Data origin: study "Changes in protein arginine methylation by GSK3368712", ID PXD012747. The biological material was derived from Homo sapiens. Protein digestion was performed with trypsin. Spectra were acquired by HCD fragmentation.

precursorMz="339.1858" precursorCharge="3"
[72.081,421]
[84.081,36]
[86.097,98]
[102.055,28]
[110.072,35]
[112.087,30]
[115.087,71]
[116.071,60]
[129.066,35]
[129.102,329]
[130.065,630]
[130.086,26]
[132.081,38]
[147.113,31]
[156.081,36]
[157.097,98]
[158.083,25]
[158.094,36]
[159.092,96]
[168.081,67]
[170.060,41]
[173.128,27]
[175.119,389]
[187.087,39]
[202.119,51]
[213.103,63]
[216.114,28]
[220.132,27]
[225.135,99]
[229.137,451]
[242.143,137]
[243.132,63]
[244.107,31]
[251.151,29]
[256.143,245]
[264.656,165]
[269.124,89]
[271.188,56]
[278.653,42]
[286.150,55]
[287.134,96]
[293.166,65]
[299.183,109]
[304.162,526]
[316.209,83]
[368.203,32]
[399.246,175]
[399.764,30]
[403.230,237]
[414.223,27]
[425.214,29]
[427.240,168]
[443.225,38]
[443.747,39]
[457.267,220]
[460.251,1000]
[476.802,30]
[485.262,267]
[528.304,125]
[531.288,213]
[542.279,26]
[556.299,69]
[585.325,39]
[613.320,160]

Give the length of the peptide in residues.
9 residues in total.

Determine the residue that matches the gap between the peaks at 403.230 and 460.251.
Subtraction gives 57.021, which matches the residue mass of glycine (G) (57.021).

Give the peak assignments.
y1 (175.119); y2 (304.162); y3 (403.230); y3(2+) (202.119); y4 (460.251); y5 (531.288); b3 (299.183); b4 (485.262); b4(2+) (243.132); b5 (556.299); b5(2+) (278.653); b6 (613.320); y1-NH3 (158.094); y2-H2O (286.150); y2-NH3 (287.134); y4-NH3 (443.225); b2-NH3 (225.135); a3 (271.188); a4 (457.267); a5 (528.304); a6 (585.325); internal-AG (129.066); internal-GV-CO (129.102); internal-GV (157.097); internal-GW-CO (216.114); internal-GW (244.107); internal-R(+14.02)GW (414.223); imm V (72.081); imm E (102.055); imm R-NH3 (112.087); imm W (159.092)

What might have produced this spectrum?
AR(+14.02)GWAGVER - 99%

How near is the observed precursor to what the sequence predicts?
Since the calculated m/z is 339.1859, the error works out to -0.3 ppm.

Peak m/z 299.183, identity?
Peak m/z 299.183 -> b3: the first 3 residues (ARG), charge 1+.

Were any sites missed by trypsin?
There are none.

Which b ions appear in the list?
b3, b4, b5 and b6.